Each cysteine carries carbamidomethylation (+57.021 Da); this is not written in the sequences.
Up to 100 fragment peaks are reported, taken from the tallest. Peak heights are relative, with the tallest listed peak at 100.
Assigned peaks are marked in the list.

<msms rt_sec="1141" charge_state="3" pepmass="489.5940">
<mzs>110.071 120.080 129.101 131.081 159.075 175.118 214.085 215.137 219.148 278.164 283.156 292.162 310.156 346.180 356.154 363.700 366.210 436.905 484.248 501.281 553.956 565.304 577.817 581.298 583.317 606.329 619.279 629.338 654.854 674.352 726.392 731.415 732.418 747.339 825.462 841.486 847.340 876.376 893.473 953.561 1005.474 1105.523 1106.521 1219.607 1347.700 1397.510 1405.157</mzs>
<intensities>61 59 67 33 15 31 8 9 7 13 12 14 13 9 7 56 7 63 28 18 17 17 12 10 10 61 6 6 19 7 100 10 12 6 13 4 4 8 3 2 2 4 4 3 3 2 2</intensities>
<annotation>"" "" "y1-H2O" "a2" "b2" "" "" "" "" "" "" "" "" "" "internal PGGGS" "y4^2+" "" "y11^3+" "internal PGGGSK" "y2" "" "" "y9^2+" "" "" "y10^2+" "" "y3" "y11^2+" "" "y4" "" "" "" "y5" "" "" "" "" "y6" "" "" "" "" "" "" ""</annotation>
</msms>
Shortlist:
1. SAPGGGSKVPQK(bio)K, probability 85%
Mass error: -7.5 ppm | Bond coverage: 8 of 12 | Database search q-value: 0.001 | Source protein: Nucleophosmin (NPM1, P06748) | Residues: 143-155 | Species: Homo sapiens | Neutral mass: 1465.760 Da | Residues the ladder does not order: S1-A2, G5-S7, K12-K13

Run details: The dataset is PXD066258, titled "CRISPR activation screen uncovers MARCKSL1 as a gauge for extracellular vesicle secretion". The sample was sourced from Homo sapiens. TurboID streptavidin pull-down gel bands; reduction, alkylation, in-gel trypsin digestion. Enzyme used for proteolysis: trypsin. Fragmentation was done with HCD.